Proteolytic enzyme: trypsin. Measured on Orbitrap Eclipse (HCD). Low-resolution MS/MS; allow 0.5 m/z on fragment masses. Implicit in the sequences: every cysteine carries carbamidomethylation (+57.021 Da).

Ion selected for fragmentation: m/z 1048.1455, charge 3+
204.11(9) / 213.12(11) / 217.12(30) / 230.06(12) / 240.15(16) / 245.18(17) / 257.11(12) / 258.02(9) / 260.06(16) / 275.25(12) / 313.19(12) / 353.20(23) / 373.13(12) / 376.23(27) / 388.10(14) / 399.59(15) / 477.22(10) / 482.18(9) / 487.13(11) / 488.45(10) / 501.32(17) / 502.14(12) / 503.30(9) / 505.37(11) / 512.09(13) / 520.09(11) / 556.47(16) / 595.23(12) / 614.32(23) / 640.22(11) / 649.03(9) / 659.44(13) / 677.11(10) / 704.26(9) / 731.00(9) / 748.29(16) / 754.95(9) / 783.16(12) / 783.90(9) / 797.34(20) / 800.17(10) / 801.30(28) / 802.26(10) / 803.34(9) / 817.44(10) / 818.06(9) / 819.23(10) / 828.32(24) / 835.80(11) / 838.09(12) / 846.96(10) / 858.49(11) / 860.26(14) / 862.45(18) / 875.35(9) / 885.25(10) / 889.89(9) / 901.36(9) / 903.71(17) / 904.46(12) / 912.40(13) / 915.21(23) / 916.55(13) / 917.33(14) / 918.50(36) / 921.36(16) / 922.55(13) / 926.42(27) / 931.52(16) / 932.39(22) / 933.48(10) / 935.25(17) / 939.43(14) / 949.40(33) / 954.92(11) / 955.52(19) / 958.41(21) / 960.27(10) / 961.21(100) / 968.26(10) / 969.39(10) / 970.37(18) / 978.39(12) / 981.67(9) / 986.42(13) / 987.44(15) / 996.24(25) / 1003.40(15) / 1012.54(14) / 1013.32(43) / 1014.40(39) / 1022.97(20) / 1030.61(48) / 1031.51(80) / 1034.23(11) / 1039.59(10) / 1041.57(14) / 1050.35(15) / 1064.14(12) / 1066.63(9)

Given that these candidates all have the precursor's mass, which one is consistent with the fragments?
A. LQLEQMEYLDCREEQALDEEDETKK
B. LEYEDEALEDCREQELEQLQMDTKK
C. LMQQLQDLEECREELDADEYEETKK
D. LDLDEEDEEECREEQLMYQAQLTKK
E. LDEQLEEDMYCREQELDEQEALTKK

LMQQLQDLEECREELDADEYEETKK, labeled C.

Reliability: 0.99
Peaks accounted for: 217.12 a2; 245.18 b2; 275.25 y2; 373.13 b3; 376.23 y3; 501.32 b4; 505.37 y4; 614.32 b5; 797.34 y6; 926.42 y7; 958.41 b15²⁺ or y15²⁺